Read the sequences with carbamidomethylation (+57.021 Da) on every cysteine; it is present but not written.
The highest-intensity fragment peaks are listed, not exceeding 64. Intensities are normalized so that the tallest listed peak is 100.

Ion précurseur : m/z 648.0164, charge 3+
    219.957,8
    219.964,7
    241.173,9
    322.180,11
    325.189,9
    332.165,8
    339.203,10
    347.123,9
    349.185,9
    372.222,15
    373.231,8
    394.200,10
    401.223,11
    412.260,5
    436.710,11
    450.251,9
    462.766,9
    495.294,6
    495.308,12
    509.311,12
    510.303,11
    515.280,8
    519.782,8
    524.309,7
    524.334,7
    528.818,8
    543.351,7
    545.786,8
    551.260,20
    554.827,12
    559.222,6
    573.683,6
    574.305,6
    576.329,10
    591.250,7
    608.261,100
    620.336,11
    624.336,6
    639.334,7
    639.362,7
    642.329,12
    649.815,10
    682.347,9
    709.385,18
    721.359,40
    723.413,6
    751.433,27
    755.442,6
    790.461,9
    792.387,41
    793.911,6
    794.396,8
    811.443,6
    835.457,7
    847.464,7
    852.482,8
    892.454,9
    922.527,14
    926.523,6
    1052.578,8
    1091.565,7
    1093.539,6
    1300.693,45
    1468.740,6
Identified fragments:
349.19 → y3+
608.26 → y6+
721.36 → y7+
792.39 → y8+
545.79 → y11++
1300.69 → y13+
852.48 → b9+
332.17 → y3-NH3+
591.25 → y6-NH3+
495.29 → b6-H2O+
624.34 → b7-H2O+
642.33 → precursor-NH3+++
347.12 → int. GSDS
412.26 → int. LAQV
509.31 → int. PLAQV
Shortlist:
- GGSVVLEPLAQVALGSDSSR (90%)
Modifications: none; Formula: C82H140N24O30; Monoisotopic mass: 1941.0167 Da; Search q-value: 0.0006; Protein: LPS-assembly protein LptD (lptD, A0A0H3CA88); Residues: 551-570; Taxon: Caulobacter vibrioides; Measured neutral mass: 1941.027 Da

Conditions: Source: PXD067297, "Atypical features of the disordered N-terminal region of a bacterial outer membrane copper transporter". organism=Caulobacter vibrioides NA1000. Conditions of this sample: strain: NA1000; medium: PYE. enzyme=trypsin. Instrument for these spectra: timsTOF Pro.